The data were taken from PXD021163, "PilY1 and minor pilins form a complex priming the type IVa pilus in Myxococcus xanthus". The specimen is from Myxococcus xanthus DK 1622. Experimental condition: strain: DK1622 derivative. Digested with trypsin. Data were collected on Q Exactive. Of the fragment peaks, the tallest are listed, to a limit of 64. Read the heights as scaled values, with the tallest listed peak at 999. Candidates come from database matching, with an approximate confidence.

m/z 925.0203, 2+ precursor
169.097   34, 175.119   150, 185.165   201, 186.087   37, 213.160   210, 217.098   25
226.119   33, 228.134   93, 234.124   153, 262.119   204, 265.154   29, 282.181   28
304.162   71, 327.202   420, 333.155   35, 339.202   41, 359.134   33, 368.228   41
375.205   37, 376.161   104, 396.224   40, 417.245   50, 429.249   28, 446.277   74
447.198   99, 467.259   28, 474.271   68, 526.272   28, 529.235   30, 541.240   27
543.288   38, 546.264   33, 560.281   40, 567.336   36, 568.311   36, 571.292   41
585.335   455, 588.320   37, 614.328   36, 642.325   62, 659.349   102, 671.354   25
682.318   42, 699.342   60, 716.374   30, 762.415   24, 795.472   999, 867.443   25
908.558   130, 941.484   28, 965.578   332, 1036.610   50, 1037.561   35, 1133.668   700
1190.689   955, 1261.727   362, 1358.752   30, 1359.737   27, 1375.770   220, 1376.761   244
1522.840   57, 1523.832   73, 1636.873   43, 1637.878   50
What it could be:
- VINFNAGPAGLPLPALER - confident, 99%
Modified residues: none
Chemical formula: C85H137N23O23
Source protein: Phosphoserine aminotransferase (serC, Q1D2L9)
Protein positions: 3-20
Organism: Myxococcus xanthus
Ion assignments: 169.10 is int. PA, 175.12 is y1, 185.17 is a2, 186.09 is int. NA, 213.16 is b2, 226.12 is int. AGP, 228.13 is int. IN, 234.12 is int. NF-CO, 262.12 is int. NF, 282.18 is int. LPA, 304.16 is y2, 327.20 is b3, 333.16 is int. FNA, 339.20 is int. PAGL, 375.21 is int. INF, 376.16 is int. NFN, 417.25 is y3, 446.28 is a4, 447.20 is int. NFNA, 474.27 is b4, 567.34 is y11++, 568.31 is y5-NH3, 571.29 is b5-NH3, 585.34 is y5, 642.33 is b6-NH3, 659.35 is b6, 699.34 is b7-NH3, 716.37 is b7, 795.47 is y7, 867.44 is b9-NH3, 908.56 is y8, 941.48 is b10, 965.58 is y9, 1036.61 is y10, 1133.67 is y11, 1190.69 is y12, 1261.73 is y13, 1358.75 is y14-NH3, 1375.77 is y14, 1376.76 is y14 iso1, 1522.84 is y15, 1523.83 is y15 iso1, 1636.87 is y16, 1637.88 is y16 iso1